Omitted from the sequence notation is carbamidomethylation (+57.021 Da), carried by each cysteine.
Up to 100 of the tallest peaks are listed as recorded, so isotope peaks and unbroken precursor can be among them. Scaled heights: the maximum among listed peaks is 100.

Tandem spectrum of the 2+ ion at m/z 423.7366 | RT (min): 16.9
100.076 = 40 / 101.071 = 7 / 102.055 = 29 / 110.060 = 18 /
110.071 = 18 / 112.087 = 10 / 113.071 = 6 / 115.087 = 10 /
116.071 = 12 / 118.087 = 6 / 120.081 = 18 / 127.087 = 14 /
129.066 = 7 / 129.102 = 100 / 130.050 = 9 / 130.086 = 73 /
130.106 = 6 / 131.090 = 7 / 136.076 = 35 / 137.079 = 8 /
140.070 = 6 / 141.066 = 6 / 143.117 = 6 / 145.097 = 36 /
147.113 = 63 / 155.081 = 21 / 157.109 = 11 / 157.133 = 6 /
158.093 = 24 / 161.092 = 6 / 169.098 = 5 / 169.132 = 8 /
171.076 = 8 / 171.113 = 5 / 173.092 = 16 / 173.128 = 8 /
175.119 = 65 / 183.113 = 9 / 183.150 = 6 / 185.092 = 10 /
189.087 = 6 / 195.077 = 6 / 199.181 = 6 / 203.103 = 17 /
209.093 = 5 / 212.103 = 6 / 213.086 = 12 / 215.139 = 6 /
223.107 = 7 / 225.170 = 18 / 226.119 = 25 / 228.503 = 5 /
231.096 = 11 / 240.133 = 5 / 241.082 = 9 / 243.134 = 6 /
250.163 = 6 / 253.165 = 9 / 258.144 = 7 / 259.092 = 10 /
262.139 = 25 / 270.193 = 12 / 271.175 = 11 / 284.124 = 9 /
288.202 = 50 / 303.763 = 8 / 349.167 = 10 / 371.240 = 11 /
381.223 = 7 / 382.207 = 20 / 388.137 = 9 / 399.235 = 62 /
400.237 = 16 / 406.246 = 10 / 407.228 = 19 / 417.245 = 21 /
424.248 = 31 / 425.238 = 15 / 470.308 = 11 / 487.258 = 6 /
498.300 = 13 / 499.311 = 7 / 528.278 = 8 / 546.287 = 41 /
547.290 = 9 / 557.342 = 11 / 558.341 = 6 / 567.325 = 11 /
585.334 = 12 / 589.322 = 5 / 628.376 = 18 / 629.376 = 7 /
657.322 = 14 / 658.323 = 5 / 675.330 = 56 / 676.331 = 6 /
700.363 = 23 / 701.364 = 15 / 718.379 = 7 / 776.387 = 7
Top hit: RLEVSDK
Probability correct: 95%
Competing matches: none in contention
PTMs: none; Monoisotopic mass: 845.4607 Da; Mass error: -2.4 ppm; Explained intensity: 35%; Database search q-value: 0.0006; Protein's organism: Drosophila melanogaster; Neutral mass: 845.459 Da; Order not fixed by the main ion series: R1-L2
Fragment ions: y1 +K at 147.113 | y2 +D at 262.139 | y3 +S at 349.167 | b2 +RL at 270.193 | b3 +E at 399.235 | b4 +V at 498.300 | b5 +S at 585.334 | b6 +D at 700.363 | y1-H2O at 129.102 | y1-NH3 at 130.086 | b2-NH3 at 253.165 | b3-H2O at 381.223 | b3-NH3 at 382.207 | b5-H2O at 567.325 | a3 at 371.240 | a4 at 470.308 | a5 at 557.342 | immonium E at 102.055 | immonium R-NH3 at 112.087 | y1-H2O isotope at 130.106 | y1-NH3 isotope at 131.090 | b3 isotope at 400.237 | a5 isotope at 558.341 | b6 isotope at 701.364

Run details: The analysed material came from Drosophila melanogaster. The sample: extract: affinity pull-down. Digest: trypsin. MS instrument: Q Exactive | fragmentation: HCD.